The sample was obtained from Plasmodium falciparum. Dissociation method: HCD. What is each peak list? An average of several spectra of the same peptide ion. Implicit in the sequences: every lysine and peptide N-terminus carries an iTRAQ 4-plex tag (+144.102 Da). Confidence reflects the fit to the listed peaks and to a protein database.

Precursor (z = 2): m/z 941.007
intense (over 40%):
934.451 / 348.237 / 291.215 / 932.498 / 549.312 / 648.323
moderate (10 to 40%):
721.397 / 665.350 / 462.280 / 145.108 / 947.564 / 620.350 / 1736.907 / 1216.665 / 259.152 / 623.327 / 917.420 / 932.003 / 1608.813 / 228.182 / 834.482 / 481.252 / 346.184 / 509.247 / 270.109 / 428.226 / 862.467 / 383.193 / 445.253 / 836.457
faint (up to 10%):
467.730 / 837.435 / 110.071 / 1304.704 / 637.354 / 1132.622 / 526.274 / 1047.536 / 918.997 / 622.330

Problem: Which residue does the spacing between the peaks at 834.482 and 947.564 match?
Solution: The distance between the peaks is 113.082, which fits the residue mass of leucine or isoleucine (L/I), 113.084.

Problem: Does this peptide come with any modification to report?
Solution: No, there is none to report.

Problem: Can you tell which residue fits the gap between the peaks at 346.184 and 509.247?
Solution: The gap equals 163.063 and corresponds to tyrosine (Y), which has a residue mass of 163.063.

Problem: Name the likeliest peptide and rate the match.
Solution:
1) NSYRPGDIITASNGK: 99%

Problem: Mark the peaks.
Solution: 291.22 -> y(1), 348.24 -> y(2), 462.28 -> y(3), 549.31 -> y(4), 620.35 -> y(5), 721.40 -> y(6), 834.48 -> y(7), 947.56 -> y(8), 1216.67 -> y(11), 259.15 -> b(1), 346.18 -> b(2), 509.25 -> b(3), 665.35 -> b(4), 934.45 -> b(7), 467.73 -> b(7)^2+, 1047.54 -> b(8), 445.25 -> y(3)-17, 648.32 -> b(4)-17, 917.42 -> b(7)-17, 622.33 -> b(10)-18^2+, 481.25 -> a(3), 637.35 -> a(4), 932.00 -> precursor-18^2+, 932.50 -> precursor-17^2+, 270.11 -> internal PGD, 383.19 -> internal PGDI, 145.11 -> tag ion

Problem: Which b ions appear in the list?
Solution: b1, b2, b3, b4, b7 and b8.

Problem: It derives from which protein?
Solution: Leucine aminopeptidase (LAP, Q8IL11), residues 437 to 451.